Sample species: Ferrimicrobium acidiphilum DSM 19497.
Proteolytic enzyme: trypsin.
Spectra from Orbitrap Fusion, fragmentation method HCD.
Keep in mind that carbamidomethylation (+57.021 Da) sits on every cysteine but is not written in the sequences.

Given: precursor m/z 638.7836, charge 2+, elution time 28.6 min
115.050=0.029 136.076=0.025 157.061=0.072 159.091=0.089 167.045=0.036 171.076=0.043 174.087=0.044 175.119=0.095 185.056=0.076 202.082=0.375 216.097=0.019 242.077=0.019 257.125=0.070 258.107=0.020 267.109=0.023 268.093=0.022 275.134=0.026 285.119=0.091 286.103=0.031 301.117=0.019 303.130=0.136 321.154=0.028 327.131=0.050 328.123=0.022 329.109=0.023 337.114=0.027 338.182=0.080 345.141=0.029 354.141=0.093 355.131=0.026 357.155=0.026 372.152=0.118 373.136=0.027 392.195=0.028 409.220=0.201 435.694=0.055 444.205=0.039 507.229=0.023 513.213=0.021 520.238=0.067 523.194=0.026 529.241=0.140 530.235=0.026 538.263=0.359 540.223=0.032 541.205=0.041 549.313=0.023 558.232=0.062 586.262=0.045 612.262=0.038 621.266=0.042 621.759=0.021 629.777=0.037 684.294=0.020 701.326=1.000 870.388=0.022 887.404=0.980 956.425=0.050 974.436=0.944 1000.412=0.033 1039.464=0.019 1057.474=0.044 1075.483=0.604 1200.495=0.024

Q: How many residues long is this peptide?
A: Length: 10 residues.

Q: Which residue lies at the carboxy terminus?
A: Arginine, written R.

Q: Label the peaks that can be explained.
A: {"immonium Y": 136.076, "immonium W": 159.091, "a2+": 174.087, "y1+": 175.119, "b2-NH3+": 185.056, "b2+": 202.082, "int NT": 216.097, "a3+": 275.134, "b3-H2O+": 285.119, "b3-NH3+": 286.103, "b3+": 303.130, "y2-NH3+": 321.154, "y2+": 338.182, "b4-H2O+": 372.152, "b4-NH3+": 373.136, "y3-NH3+": 392.195, "y3+": 409.220, "y6-NH3++": 435.694, "y6++": 444.205, "y8-H2O++": 529.241, "y4+": 538.263, "b5-H2O+": 558.232, "y9-H2O++": 586.262, "prec-H2O++": 629.777, "y5-NH3+": 684.294, "y5+": 701.326, "y6+": 887.404, "y7-H2O+": 956.425, "y7+": 974.436, "y8-H2O+": 1057.474, "y8+": 1075.483}

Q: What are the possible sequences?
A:
- SNTSWYEAYR | very high, 99%

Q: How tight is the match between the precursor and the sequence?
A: Expected m/z 638.7833; deviation +0.5 ppm.

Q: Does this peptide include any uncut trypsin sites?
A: The peptide contains none.

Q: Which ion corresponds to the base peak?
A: Peak at m/z 701.326, assigned y5+: the last 5 residues (YEAYR), charge 1+.